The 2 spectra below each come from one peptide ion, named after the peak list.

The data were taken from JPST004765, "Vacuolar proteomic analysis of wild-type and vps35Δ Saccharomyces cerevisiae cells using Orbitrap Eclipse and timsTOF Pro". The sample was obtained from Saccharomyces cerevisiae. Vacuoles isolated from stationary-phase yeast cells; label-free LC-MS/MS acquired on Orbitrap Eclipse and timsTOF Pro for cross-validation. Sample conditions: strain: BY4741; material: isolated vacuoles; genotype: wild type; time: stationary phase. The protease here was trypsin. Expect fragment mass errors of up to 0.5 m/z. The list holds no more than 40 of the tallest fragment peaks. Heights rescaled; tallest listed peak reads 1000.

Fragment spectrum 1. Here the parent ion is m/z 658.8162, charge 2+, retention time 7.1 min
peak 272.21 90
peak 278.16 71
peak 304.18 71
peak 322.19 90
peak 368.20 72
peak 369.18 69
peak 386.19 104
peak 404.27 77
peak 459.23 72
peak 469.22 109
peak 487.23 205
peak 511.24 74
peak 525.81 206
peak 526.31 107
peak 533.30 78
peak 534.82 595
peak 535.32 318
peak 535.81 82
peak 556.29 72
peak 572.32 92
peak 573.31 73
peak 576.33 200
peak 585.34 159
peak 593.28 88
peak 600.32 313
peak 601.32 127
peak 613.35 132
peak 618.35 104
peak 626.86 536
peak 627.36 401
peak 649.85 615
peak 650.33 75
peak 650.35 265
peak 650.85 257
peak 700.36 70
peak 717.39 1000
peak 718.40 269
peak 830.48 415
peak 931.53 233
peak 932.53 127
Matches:
  M(ox)THTLPSEQTR: 0.99
Matched intensity: 62%
Source protein: Repressible alkaline phosphatase (PHO8, P11491)
Residues whose order the peaks leave open: P6-S7, Q9-R11
Annotated peaks:
368.20  b3-H2O
386.19  b3
404.27  y3
459.23  a4
469.22  b4-H2O
487.23  b4
525.81  y9-H2O²⁺
533.30  y4
534.82  y9²⁺
576.33  y10-H2O²⁺
585.34  y10²⁺
600.32  b5
601.32  b5 isotope
649.85  precursor-H2O²⁺
700.36  y6-NH3
717.39  y6
718.40  y6 isotope
830.48  y7
931.53  y8
932.53  y8 isotope

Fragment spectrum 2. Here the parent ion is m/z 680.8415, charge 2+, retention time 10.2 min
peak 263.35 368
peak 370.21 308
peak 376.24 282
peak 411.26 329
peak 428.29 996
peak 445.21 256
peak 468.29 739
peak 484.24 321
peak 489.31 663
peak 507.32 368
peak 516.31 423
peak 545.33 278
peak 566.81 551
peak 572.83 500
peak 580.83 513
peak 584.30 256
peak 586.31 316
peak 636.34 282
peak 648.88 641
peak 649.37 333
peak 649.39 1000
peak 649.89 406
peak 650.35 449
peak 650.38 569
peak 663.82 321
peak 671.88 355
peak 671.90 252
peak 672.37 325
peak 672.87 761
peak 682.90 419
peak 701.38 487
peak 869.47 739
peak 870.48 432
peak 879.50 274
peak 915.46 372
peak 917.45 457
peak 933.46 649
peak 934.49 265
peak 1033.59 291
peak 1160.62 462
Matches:
  KADLPAEM(ox)LNDK: 0.90
Matched intensity: 23%
Source protein: Hypoxanthine-guanine phosphoribosyltransferase (HPT1, Q04178)
Residues whose order the peaks leave open: K1-L4, P5-E7, N10-K12
Annotated peaks:
376.24  y3
411.26  b4-NH3
428.29  b4
489.31  y4
507.32  b5-H2O
636.34  y5
671.88  precursor-H2O²⁺
933.46  y8
934.49  y8 isotope